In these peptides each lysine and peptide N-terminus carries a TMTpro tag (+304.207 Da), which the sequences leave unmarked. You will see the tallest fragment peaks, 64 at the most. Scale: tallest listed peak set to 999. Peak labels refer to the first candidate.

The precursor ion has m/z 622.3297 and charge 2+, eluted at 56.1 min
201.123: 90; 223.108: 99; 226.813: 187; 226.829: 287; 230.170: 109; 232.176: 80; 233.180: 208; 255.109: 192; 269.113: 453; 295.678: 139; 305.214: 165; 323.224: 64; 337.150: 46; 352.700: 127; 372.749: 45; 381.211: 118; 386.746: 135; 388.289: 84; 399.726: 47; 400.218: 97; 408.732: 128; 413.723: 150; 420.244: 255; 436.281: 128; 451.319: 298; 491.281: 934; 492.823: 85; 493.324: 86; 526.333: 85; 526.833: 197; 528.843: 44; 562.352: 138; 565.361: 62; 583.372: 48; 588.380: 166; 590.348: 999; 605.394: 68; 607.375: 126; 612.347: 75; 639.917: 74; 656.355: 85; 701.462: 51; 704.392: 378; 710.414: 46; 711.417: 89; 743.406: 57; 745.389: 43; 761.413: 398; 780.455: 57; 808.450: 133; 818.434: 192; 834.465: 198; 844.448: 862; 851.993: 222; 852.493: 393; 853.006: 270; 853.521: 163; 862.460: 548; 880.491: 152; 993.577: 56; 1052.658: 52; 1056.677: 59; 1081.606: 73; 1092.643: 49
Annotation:
y(2) 269.113
b(1) 420.244
b(2) 491.281
b(3) 590.348
b(4) 704.392
b(5) 761.413
b(6) 862.460
b(5)-18 743.406
b(6)-18 844.448
a(3) 562.352
a(6) 834.465
internal IS 201.123
cleaved tag 305.214
Possible sequences:
  DAVNGTISY (prob. 0.99)
Calculated mass: 1242.6417 Da
Explained intensity: 47%
Bond coverage: 7 of 8
Neutral mass: 1242.645 Da
Cleavage: one end was not made by the enzyme

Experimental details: Digestion: trypsin. Spectrometer: Orbitrap Fusion Lumos.